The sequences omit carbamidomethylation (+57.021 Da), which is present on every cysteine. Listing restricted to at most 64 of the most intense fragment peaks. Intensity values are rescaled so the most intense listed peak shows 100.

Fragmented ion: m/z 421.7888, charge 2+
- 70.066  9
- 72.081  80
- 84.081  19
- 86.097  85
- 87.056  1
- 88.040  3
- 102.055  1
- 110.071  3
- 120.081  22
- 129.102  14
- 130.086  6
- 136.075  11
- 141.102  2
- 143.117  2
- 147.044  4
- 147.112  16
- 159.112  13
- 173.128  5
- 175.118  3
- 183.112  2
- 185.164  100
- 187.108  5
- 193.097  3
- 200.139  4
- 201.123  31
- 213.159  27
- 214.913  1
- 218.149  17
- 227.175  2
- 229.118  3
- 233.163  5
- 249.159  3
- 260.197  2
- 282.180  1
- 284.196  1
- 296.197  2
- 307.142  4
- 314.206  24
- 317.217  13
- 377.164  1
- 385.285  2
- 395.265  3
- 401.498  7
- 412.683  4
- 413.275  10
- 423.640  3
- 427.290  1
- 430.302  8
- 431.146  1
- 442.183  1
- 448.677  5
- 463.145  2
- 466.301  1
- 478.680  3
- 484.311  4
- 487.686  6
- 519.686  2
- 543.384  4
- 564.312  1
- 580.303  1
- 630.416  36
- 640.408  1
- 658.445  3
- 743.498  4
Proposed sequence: VLSLLVAK - 99%
Modified residues: none | Elemental formula: C40H75N9O10 | Theoretical neutral mass: 841.5637 Da | Share of listed intensity explained: 76% | Bonds covered: 7 of 7 | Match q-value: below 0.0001 | Protein: Aldehyde dehydrogenase domain-containing protein (100113596, A0A7M7QFQ1) | Taxon: Nasonia vitripennis | Observed mass: 841.563 Da | Order not shown by the fragments: none
Matched peaks:
- 70.066  9 <?>
- 72.081  80 <imm. V>
- 84.081  19 <imm. K-NH3>
- 86.097  85 <imm. L/I>
- 87.056  1 <?>
- 88.040  3 <?>
- 102.055  1 <?>
- 110.071  3 <?>
- 120.081  22 <?>
- 129.102  14 <y1-H2O>
- 130.086  6 <y1-NH3>
- 136.075  11 <?>
- 141.102  2 <?>
- 143.117  2 <?>
- 147.044  4 <?>
- 147.112  16 <y1>
- 159.112  13 <?>
- 173.128  5 <?>
- 175.118  3 <?>
- 183.112  2 <?>
- 185.164  100 <a2>
- 187.108  5 <?>
- 193.097  3 <?>
- 200.139  4 <y2-H2O>
- 201.123  31 <y2-NH3>
- 213.159  27 <b2>
- 214.913  1 <?>
- 218.149  17 <y2>
- 227.175  2 <int(LL)>
- 229.118  3 <?>
- 233.163  5 <?>
- 249.159  3 <?>
- 260.197  2 <?>
- 282.180  1 <b3-H2O>
- 284.196  1 <int(LVA)>
- 296.197  2 <int(LSL-H2O)>
- 307.142  4 <?>
- 314.206  24 <int(LSL)>
- 317.217  13 <y3>
- 377.164  1 <?>
- 385.285  2 <?>
- 395.265  3 <b4-H2O>
- 401.498  7 <?>
- 412.683  4 <?>
- 413.275  10 <b4>
- 423.640  3 <?>
- 427.290  1 <int(LSLL)>
- 430.302  8 <y4>
- 431.146  1 <?>
- 442.183  1 <?>
- 448.677  5 <?>
- 463.145  2 <?>
- 466.301  1 <?>
- 478.680  3 <?>
- 484.311  4 <?>
- 487.686  6 <?>
- 519.686  2 <?>
- 543.384  4 <y5>
- 564.312  1 <?>
- 580.303  1 <?>
- 630.416  36 <y6>
- 640.408  1 <?>
- 658.445  3 <?>
- 743.498  4 <y7>

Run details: Species sampled: Nasonia vitripennis. The protease here was trypsin. Which instrument? Q Exactive HF.